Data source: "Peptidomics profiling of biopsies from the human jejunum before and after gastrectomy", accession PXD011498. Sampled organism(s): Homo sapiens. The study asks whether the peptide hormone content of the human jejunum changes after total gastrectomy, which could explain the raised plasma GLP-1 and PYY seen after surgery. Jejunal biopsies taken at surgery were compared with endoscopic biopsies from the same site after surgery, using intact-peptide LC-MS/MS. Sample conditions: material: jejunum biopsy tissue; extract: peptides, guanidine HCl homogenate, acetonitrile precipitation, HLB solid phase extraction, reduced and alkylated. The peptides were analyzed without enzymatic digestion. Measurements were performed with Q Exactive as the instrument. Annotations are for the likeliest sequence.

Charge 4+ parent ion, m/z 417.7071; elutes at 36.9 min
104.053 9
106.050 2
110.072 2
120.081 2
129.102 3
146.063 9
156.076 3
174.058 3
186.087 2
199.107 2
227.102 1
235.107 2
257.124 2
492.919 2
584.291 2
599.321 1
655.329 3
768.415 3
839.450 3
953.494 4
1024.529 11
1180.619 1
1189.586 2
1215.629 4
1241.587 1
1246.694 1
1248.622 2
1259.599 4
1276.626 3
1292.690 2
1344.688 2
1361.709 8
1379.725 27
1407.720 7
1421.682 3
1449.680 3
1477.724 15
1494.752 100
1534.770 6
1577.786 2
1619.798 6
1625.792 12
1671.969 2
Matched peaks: 106.050 = y1 | 599.321 = y5 | 1379.725 = y11 | 1494.752 = y12 | 174.058 = b1 | 1449.680 = b11 | 1215.629 = y10-NH3 | 1361.709 = y11-H2O | 1477.724 = y12-NH3 | 146.063 = a1 | 1421.682 = a11 | 235.107 = int(FS) | 104.053 = immonium M | 110.072 = immonium H | 120.081 = immonium F
First choice: (+42.01)-MDFSRRSFHRSLS
Certainty: 90%
Also possible: none
Mods: acetylation on the N-terminus
Molecular formula: C71H110N24O21S
Theoretical neutral mass: 1666.7998 Da
Error: -0.3 ppm
Explained intensity: 67%
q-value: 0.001
Source protein: Keratin, type I cytoskeletal 20 (KRT20, P35900)
Position in protein: 1-13
Precursor neutral mass: 1666.799 Da
Residues whose order the peaks leave open: F3-F8, H9-S11